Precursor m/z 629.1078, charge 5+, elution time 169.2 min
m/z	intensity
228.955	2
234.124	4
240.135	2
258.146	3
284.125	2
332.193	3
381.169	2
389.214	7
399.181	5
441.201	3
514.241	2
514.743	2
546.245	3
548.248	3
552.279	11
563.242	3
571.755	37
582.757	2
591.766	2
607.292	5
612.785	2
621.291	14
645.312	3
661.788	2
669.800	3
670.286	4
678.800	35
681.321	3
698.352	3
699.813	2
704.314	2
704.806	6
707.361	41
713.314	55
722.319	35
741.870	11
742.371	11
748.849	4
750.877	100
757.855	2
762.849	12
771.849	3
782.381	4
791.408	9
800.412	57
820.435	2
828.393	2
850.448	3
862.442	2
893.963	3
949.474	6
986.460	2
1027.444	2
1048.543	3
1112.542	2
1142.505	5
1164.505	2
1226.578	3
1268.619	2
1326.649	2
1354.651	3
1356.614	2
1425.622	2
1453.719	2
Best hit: NFHFVHSSADVDSVVSGTLRSAFEYGGQK
Confidence: very high, 99%
Mods: none
Monoisotopic mass: 3140.4952 Da
Precursor mass error: +2.4 ppm
Protein: Delta-1-pyrroline-5-carboxylate dehydrogenase, mitochondrial (Aldh4a1, Q8CHT0)
Observed mass: 3140.503 Da
Stretches of unproven order: N1-H3, S7-A9, G17-R20, S21-A22, G27-K29
Identified fragments:
750.877	y14++
800.412	y15++
713.314	b13-H2O++
707.361	y13++
571.755	b10++
722.319	b13++
678.800	b12++
621.291	b11++
762.849	b14-H2O++
742.371	y14-NH3++
741.870	y14-H2O++
552.279	y5
791.408	y15-H2O++
389.214	y4
1142.505	b10
399.181	b3
234.124	a2
782.381	b6
670.286	b12-NH3++
771.849	b14++
698.352	y13-H2O++
332.193	y3
563.242	b10-NH3++
645.312	b5
681.321	y6
669.800	b12-H2O++
546.245	b4
258.146	y2-NH3
986.460	y9
1425.622	b13-H2O
828.393	y7
1356.614	b12
514.743	b9++ isotope
381.169	b3-H2O
612.785	b11-NH3++
514.241	b9++

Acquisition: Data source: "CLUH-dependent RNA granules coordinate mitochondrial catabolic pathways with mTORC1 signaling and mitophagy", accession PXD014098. Species sampled: Mus musculus. Experimental condition: material: primary hepatocytes; genotype: liver-specific Cluh knockout. Proteolysis was carried out with trypsin. These are HCD spectra acquired on Q Exactive.